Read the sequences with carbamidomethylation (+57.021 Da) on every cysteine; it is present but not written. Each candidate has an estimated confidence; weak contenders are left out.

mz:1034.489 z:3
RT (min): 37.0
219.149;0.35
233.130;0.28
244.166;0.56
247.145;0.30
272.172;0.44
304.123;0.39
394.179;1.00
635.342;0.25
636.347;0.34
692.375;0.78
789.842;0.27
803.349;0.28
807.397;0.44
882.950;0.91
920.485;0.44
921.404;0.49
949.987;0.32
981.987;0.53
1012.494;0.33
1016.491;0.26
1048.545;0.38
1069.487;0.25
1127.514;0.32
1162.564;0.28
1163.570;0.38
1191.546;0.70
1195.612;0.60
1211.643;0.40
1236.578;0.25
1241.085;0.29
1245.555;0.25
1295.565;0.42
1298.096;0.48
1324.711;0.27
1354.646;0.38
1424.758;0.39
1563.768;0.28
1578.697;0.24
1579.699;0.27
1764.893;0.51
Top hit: FVM[+15.9949]INVEDDEEPQDTKFQIDGSYIPR (prob. 99%)
Mods: oxidation on M3
Elemental formula: C136H205N33O48S
Explained intensity: 51%
Backbone bonds with an ion: 13 of 25
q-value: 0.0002
Neutral mass: 3100.445 Da
Peak annotations: 219.15 a2, 247.15 b2, 272.17 y2, 394.18 b3, 692.38 y6, 807.40 y7, 882.95 y15²⁺, 920.49 y8, 1048.55 y9, 1191.55 y20²⁺, 1195.61 y10, 1241.09 y21²⁺, 1298.10 y22²⁺, 1354.65 y23²⁺, 1424.76 y12, 1764.89 y15

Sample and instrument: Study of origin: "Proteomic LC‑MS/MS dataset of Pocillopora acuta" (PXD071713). Organism of origin: Pocillopora acuta. The study asks which coral proteins change at the onset of metamorphosis, from swimming planula to the metamorphosis-committed settler (stage 4). Pools of larvae from distinct brooding Pocillopora acuta parent colonies were sampled at both stages to consider maternal carry-over effects. Sample details: material: whole larvae (pool of 10); time: stage 4 settler. The peptides come from proteins digested with trypsin. Which instrument and fragmentation? Q Exactive HF and HCD.